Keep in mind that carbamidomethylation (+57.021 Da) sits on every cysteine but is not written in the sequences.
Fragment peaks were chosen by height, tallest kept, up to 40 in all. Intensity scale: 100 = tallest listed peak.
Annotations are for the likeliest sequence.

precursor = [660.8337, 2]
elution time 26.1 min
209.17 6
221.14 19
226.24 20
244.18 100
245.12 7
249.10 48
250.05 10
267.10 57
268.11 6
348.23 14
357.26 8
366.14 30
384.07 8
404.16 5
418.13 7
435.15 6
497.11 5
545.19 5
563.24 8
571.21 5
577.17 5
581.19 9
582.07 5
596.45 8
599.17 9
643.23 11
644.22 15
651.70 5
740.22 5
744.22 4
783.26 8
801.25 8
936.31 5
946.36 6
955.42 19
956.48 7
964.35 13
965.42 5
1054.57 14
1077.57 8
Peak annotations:
- y2, 244.18
- y3, 357.26
- y5, 577.17
- y8, 955.42
- y9, 1054.57
- y10 2+, 596.45
- b2, 267.10
- b3, 366.14
- b5, 581.19
- b6, 744.22
- b7, 801.25
- b8, 964.35
- b9, 1077.57
- y2-H2O, 226.24
- b2-H2O, 249.10
- b3-H2O, 348.23
- b4-H2O, 435.15
- b5-H2O, 563.24
- b7-H2O, 783.26
- b8-H2O, 946.36
- a8, 936.31
- y8 13C, 956.48
- b8 13C, 965.42
Top candidate: EHVSQYGYIPK - 99%
PTMs: none | Theoretical neutral mass: 1319.6510 Da | Error: +1.4 ppm | Explained intensity: 76% | Protein: Maltose-6'-phosphate glucosidase (glvA, P54716) | Residues: 223-233 | Neutral mass: 1319.653 Da

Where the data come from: Sampled organism(s): Bacillus subtilis subsp. subtilis NCIB 3610 = ATCC 6051 = DSM 10. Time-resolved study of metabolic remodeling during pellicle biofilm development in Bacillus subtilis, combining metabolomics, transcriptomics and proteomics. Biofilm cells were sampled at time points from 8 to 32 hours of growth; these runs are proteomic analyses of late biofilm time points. Sample conditions: strain: NCIB 3610; material: pellicle biofilm cells; time: 32 h. Proteins were subjected to digestion with trypsin. Fragmentation by HCD. Fragment masses are of low resolution, good to about 0.5 m/z.